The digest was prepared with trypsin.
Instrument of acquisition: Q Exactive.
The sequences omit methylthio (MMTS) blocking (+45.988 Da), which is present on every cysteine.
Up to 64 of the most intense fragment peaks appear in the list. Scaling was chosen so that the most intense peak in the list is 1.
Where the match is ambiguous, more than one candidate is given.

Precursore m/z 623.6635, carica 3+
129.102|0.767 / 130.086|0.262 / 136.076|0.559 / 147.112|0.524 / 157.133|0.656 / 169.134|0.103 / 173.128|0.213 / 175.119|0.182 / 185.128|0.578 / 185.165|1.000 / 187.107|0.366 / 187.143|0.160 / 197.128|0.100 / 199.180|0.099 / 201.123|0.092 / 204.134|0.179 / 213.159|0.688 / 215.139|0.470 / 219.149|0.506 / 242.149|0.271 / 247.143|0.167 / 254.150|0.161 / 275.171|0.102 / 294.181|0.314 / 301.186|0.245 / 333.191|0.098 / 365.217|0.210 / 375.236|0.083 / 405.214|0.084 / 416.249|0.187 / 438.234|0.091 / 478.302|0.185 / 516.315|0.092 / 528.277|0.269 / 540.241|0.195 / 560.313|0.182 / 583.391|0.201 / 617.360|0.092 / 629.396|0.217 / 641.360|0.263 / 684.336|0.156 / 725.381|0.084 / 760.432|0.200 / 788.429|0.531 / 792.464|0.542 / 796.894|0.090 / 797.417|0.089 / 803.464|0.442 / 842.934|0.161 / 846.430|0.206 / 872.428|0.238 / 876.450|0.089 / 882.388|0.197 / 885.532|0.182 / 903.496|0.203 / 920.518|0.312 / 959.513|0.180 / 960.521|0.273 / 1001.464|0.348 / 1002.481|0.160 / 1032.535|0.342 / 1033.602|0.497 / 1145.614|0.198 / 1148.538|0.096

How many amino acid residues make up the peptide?
17 residues.

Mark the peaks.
{"y1 +K": 147.112, "y2 +F": 294.181, "y3 +A": 365.217, "y4 +I": 478.302, "y7 +PVE": 803.464, "y9 +ND": 1032.535, "y10 +I": 1145.614, "y15²⁺": 842.934, "b2 +LA": 185.128, "y1-H2O": 129.102, "y1-NH3": 130.086, "b3-H2O": 254.150, "a2": 157.133}

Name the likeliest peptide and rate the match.
* LASIDSHINDPVEIAFK - confident, 99%

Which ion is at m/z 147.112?
m/z: 147.112 | Ion: y1 | Description: the last residue (K), charge 1+